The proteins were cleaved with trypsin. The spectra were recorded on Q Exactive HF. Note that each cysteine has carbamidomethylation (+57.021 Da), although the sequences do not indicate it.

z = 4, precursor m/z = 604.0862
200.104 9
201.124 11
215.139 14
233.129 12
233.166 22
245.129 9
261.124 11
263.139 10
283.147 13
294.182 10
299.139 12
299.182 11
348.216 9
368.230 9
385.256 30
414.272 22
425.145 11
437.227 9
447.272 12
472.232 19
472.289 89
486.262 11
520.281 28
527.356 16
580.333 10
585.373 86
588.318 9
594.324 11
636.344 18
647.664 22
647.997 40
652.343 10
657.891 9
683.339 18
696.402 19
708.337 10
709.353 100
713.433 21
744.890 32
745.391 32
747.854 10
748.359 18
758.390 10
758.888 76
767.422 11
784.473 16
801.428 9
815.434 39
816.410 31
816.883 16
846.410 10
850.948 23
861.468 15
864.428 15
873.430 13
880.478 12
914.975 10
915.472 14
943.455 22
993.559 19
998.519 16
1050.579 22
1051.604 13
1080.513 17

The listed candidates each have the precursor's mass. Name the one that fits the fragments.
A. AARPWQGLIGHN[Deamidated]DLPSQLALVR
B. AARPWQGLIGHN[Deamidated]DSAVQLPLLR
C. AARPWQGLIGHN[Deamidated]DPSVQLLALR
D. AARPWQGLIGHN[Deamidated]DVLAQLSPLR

Answer: D (AARPWQGLIGHN[Deamidated]DVLAQLSPLR). Matched b and y ions by option: 7 for A, 7 for B, 9 for C and 16 for D.

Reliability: 95%
Explained peaks:
mz,ion
200.104,internal-AQ
201.124,internal-LS
283.147,b5-NH3++
299.182,b3
348.216,y6-H2O++
368.230,y3-NH3
385.256,y3
425.145,internal-GHN[Deamidated]D
472.289,y4
585.373,y5
594.324,b11++
696.402,y6-NH3
709.353,b13++
713.433,y6
758.888,b14++
767.422,y14++
784.473,y7
815.434,b15++
850.948,b16++
880.478,b8
914.975,b17++
915.472,b17++ 13C
993.559,b9
1050.579,b10